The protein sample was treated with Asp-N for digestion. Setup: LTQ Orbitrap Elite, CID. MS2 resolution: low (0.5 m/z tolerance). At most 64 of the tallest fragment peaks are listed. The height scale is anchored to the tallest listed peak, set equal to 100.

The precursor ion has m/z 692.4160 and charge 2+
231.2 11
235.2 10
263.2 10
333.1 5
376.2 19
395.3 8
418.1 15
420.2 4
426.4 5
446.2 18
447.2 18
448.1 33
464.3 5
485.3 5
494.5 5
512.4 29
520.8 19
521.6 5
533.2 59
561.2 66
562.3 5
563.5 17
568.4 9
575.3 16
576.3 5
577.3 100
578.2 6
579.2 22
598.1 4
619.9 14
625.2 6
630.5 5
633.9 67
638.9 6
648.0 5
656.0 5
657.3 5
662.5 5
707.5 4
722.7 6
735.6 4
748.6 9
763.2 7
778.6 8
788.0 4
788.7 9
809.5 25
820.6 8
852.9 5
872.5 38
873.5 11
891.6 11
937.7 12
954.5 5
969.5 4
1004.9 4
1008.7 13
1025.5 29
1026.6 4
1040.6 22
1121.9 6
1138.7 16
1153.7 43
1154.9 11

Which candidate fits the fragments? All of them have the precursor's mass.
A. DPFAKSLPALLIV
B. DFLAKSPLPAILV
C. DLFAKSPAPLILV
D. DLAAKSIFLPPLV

Option B, DFLAKSPLPAILV. The b and y ion matches total 9 for A, 22 for B, 17 for C and 5 for D.

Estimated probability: 99%
Peak assignments: {"231.2": "y(2)", "235.2": "a(2)", "263.2": "b(2)", "376.2": "b(3)", "447.2": "b(4)", "512.4": "y(5)", "520.8": "b(10) 2+", "561.2": "y(11) 2+", "575.3": "b(5)", "576.3": "b(5) isotope", "577.3": "b(11) 2+", "633.9": "b(12) 2+", "662.5": "b(6)", "809.5": "y(8)", "872.5": "b(8)", "873.5": "b(8) isotope", "937.7": "y(9)", "969.5": "b(9)", "1008.7": "y(10)", "1040.6": "b(10)", "1153.7": "b(11)"}